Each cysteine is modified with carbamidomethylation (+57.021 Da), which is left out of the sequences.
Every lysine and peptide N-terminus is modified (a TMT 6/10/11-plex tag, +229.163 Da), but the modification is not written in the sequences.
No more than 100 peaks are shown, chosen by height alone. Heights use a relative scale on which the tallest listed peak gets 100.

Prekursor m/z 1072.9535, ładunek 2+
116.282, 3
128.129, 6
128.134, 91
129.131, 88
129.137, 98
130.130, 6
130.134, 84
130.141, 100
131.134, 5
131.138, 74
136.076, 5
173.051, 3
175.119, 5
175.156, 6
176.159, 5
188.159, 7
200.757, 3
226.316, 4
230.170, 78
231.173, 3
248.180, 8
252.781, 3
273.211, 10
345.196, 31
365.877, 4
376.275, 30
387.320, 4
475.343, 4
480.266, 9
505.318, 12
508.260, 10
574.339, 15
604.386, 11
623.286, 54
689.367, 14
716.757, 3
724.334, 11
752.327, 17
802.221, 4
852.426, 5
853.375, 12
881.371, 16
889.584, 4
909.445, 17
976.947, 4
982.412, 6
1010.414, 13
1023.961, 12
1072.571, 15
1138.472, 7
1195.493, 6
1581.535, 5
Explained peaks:
m/z 376.275: y_1
m/z 505.318: y_2
m/z 345.196: b_1
m/z 508.260: b_2
m/z 623.286: b_3
m/z 752.327: b_4
m/z 881.371: b_5
m/z 1010.414: b_6
m/z 1138.472: b_7
m/z 1195.493: b_8
m/z 574.339: y_3-98
m/z 689.367: y_4-98
m/z 852.426: y_5-98
m/z 909.445: y_6-98
m/z 480.266: a_2
m/z 724.334: a_4
m/z 853.375: a_5
m/z 982.412: a_6
m/z 1023.961: precursor-98^2+
m/z 136.076: imm Y
m/z 230.170: cleaved tag
m/z 128.129: tag reporter
m/z 128.134: tag reporter
m/z 129.131: tag reporter
m/z 129.137: tag reporter
m/z 130.130: tag reporter
m/z 130.134: tag reporter
m/z 130.141: tag reporter
m/z 131.134: tag reporter
m/z 131.138: tag reporter
m/z 231.173: cleaved tag isotope
Possible peptides: {"DYDEEEQGYDS[Phospho]EK": 0.99}
Monoisotopic mass: 2143.8877 Da | Share of listed intensity explained: 89% | Bonds covered: 10 of 12 | Species: Homo sapiens

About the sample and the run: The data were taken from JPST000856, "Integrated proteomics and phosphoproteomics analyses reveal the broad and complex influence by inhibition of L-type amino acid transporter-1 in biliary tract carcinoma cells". Organism: Homo sapiens. Sample conditions: strain: KKU-213; material: biliary tract cancer cells; extract: whole proteome. Digestion enzyme: trypsin. Instrument | Q Exactive.